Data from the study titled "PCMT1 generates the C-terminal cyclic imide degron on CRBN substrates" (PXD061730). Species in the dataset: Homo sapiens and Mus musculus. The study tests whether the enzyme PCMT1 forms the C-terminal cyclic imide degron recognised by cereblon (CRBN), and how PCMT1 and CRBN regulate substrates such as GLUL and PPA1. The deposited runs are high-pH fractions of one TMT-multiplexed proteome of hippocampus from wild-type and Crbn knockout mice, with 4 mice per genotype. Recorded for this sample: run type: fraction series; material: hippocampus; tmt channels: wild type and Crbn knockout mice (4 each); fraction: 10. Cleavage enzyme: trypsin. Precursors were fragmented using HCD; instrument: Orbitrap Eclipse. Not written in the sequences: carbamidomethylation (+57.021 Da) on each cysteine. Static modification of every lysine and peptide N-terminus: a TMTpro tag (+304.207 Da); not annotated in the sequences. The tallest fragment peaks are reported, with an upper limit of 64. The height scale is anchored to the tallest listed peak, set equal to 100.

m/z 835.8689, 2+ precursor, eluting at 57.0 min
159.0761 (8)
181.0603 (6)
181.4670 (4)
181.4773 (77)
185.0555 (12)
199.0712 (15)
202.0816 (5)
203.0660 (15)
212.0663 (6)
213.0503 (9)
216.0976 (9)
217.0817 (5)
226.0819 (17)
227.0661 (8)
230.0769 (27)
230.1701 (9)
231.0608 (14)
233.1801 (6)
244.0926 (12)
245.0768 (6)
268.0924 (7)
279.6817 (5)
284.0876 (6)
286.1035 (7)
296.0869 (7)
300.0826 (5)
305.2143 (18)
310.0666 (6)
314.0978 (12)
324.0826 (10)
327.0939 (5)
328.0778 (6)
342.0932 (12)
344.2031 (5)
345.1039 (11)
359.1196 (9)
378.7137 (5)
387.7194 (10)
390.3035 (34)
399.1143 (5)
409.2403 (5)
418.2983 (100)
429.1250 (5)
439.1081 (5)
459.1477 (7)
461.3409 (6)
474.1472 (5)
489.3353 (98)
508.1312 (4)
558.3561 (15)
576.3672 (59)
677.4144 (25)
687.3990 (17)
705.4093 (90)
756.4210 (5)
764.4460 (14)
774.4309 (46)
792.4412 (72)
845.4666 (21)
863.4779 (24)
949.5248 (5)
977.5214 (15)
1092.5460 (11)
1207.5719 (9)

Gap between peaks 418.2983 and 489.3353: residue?
Measured gap 71.0370 versus residue mass 71.0371: a match to alanine (A).

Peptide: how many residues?
Length: 13 residues.

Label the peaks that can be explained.
* 418.2983 = b1 +L
* 489.3353 = b2 +A
* 576.3672 = b3 +S
* 705.4093 = b4 +E
* 792.4412 = b5 +S
* 863.4779 = b6 +A
* 977.5214 = b7 +N
* 1092.5460 = b8 +D
* 1207.5719 = b9 +D
* 203.0660 = y2-H2O
* 558.3561 = b3-H2O
* 687.3990 = b4-H2O
* 774.4309 = b5-H2O
* 845.4666 = b6-H2O
* 390.3035 = a1
* 461.3409 = a2
* 677.4144 = a4
* 764.4460 = a5
* 949.5248 = a7
* 159.0761 = int AS
* 199.0712 = int SE-H2O
* 202.0816 = int ND-CO
* 216.0976 = int NE-CO
* 217.0817 = int SE
* 226.0819 = int NE-H2O
* 227.0661 = int ED-H2O
* 230.0769 = int ND
* 231.0608 = int DD
* 244.0926 = int NE
* 245.0768 = int ED
* 345.1039 = int NDD
* 359.1196 = int DNE
* 459.1477 = int NDDN
* 474.1472 = int DDNE
* 305.2143 = tag ion

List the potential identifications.
  LASESANDDNEDS	99%